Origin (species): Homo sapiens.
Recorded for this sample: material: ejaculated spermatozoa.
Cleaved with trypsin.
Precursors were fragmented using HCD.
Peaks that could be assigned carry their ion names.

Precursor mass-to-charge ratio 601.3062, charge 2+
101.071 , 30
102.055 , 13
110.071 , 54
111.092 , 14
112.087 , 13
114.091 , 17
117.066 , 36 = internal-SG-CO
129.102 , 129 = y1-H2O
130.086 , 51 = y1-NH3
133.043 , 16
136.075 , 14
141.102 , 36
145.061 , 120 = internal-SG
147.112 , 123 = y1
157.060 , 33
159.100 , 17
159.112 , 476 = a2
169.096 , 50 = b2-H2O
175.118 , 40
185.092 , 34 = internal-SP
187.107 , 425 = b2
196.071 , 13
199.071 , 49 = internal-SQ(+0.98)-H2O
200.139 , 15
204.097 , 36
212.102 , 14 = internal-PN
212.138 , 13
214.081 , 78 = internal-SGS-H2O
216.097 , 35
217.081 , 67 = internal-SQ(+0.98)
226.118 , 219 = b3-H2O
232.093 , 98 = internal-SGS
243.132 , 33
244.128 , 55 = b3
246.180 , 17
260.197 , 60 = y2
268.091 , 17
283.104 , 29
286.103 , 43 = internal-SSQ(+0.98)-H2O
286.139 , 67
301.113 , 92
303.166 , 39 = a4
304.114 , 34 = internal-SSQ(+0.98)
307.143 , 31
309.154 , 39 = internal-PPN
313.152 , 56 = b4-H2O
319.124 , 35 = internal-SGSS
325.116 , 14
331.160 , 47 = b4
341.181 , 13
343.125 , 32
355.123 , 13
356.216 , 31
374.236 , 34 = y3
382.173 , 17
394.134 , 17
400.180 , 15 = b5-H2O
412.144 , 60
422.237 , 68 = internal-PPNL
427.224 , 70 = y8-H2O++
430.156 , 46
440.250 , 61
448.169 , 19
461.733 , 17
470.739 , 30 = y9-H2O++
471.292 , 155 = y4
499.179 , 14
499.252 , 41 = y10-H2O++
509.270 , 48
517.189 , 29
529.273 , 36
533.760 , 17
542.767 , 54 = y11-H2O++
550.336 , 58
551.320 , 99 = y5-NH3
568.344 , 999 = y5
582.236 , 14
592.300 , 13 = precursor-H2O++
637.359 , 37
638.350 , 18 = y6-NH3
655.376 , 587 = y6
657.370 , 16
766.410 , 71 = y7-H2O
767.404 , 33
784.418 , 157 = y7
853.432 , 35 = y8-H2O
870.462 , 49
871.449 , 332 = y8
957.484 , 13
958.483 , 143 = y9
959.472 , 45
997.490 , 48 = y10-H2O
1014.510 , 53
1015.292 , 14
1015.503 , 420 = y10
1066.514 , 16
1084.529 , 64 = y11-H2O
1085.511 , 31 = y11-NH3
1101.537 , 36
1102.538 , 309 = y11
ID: VSGSSQ(+0.98)SPPNLK, very strong
Mods: deamidation on Q6
Formula: C50H84N14O20
Theoretical neutral mass: 1200.5986 Da
Precursor error: -0.7 ppm
Taxon: Homo sapiens
Measured neutral mass: 1200.598 Da
Stretches of unproven order: none